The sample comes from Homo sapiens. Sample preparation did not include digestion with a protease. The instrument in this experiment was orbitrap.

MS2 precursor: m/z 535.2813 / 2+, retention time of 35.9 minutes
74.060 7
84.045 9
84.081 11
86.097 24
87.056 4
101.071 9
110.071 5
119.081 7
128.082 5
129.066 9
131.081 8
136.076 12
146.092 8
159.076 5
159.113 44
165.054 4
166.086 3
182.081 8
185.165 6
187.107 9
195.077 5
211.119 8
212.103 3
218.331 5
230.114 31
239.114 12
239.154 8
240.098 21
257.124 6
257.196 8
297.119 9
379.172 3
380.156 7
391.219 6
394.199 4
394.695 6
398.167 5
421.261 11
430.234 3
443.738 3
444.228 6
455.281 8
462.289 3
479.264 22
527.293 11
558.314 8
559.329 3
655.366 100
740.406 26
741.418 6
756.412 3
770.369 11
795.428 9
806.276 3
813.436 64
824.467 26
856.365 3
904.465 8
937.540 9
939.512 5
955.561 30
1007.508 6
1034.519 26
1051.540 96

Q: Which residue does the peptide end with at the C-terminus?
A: F, that is, phenylalanine.

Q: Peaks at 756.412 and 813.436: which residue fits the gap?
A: Delta = 57.024; match: glycine (G) (residue mass 57.021).

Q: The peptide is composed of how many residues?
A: It contains 9 residues.

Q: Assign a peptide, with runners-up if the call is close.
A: QQGTPHRVF
Assignment confidence: very high, 99%

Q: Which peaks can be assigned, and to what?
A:
74.060  immonium T
84.045  immonium Q-NH3
101.071  a1
110.071  immonium H
166.086  y1
239.114  b2-H2O
240.098  b2-NH3
257.124  b2
297.119  b3-NH3
391.219  int PHR
394.199  b7-H2O 2+
394.695  b7-NH3 2+
398.167  b4-NH3
443.738  b8-H2O 2+
444.228  b8-NH3 2+
558.314  y4
655.366  y5
756.412  y6
795.428  y7-H2O
813.436  y7
904.465  b8